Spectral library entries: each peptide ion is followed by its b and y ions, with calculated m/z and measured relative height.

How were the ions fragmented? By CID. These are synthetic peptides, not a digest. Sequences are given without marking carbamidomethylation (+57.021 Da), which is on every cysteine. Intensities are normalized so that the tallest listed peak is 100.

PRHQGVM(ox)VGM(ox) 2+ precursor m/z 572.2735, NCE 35
-----
166.053|12 (y1)
223.075|20 (y2)
254.161|27 (b2)
322.143|23 (y3)
338.188|3 (b6++)
391.220|22 (b3)
411.706|55 (b7++)
445.697|2 (y8++)
461.240|64 (b8++)
469.179|33 (y4)
489.751|100 (b9++)
519.279|47 (b4)
523.747|9 (y9++)
576.300|3 (b5)
625.268|14 (y6)
675.369|59 (b6)
753.327|14 (y7)
822.404|34 (b7)
890.386|23 (y8)
921.472|23 (b8)
978.494|22 (b9)
-----

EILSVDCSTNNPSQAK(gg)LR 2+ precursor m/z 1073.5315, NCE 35
-----
530.341|16 (y3)
542.318|2 (b5)
601.378|24 (y4)
621.831|1 (y10++)
657.345|5 (b6)
729.437|11 (y5)
745.362|6 (y12++)
802.876|8 (y13++)
816.469|7 (y6)
817.376|3 (b7)
852.410|6 (y14++)
895.926|35 (y15++)
904.408|1 (b8)
913.521|100 (y7)
952.468|23 (y16++)
986.476|1 (b17++)
1005.456|2 (b9)
1009.010|4 (y17++)
1027.564|33 (y8)
1119.499|4 (b10)
1141.607|19 (y9)
1233.542|12 (b11)
1242.655|14 (y10)
1329.687|17 (y11)
1330.594|7 (b12)
1417.626|2 (b13)
1489.718|21 (y12)
1545.685|3 (b14)
1604.745|28 (y13)
1616.722|5 (b15)
1703.813|3 (y14)
1790.845|3 (y15)
1858.860|5 (b16)
1971.944|7 (b17)
-----

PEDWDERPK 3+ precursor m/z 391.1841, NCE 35
-----
147.113|4 (y1)
200.637|4 (y3++)
227.103|8 (b2)
244.166|8 (y2)
265.158|100 (y4++)
322.672|2 (y5++)
342.130|16 (b3)
400.267|6 (y3)
415.711|20 (y6++)
464.693|12 (b7++)
473.225|28 (y7++)
513.220|4 (b8++)
529.309|24 (y4)
537.746|41 (y8++)
643.236|55 (b5)
644.336|24 (y5)
-----

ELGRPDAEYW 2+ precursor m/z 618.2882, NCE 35
-----
205.097|58 (y1)
243.134|4 (b2)
334.672|1 (b6++)
368.160|87 (y2)
370.190|1 (b7++)
434.712|2 (b8++)
456.257|25 (b4)
468.714|5 (y7++)
497.203|15 (y3)
516.243|60 (b9++)
553.309|8 (b5)
568.240|12 (y4)
668.336|9 (b6)
739.373|9 (b7)
780.320|25 (y6)
868.416|55 (b8)
993.442|15 (y8)
1031.479|100 (b9)
-----

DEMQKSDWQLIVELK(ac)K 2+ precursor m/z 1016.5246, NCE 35
-----
317.218|9 (y2)
376.117|4 (b3)
430.302|16 (y3)
504.176|7 (b4)
559.345|32 (y4)
599.863|1 (y9++)
631.280|3 (b10++)
632.271|3 (b5)
657.377|1 (y10++)
658.413|45 (y5)
687.822|2 (b11++)
700.893|3 (y11++)
719.303|13 (b6)
737.356|2 (b12++)
764.940|17 (y12++)
771.497|29 (y6)
801.877|2 (b13++)
828.970|7 (y13++)
834.330|32 (b7)
884.582|26 (y7)
894.490|39 (y14++)
943.472|4 (b15++)
959.011|60 (y15++)
1020.409|1 (b8)
1148.468|9 (b9)
1198.719|52 (y9)
1261.552|14 (b10)
1313.746|29 (y10)
1374.636|27 (b11)
1400.778|100 (y11)
1473.704|26 (b12)
1528.873|21 (y12)
1602.747|14 (b13)
1656.932|1 (y13)
1715.831|14 (b14)
1885.936|3 (b15)
-----

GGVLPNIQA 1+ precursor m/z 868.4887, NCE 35
-----
331.198|2 (y3)
538.298|5 (b6)
542.293|100 (y5)
651.382|47 (b7)
655.377|15 (y6)
779.441|27 (b8)
-----

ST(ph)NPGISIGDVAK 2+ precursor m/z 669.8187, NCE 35
-----
218.150|3 (y2)
269.053|6 (b2)
317.218|5 (y3)
345.195|2 (y7++)
383.096|4 (b3)
432.245|6 (y4)
478.774|5 (y10++)
480.149|1 (b4)
489.267|38 (y5)
535.796|34 (y11++)
537.170|5 (b5)
602.351|13 (y6)
626.303|2 (y12++)
650.255|21 (b6)
689.383|100 (y7)
737.287|4 (b7)
802.467|7 (y8)
850.371|9 (b8)
859.488|7 (y9)
956.541|81 (y10)
1022.419|3 (b10)
1070.584|8 (y11)
1121.487|5 (b11)
1192.525|3 (b12)
-----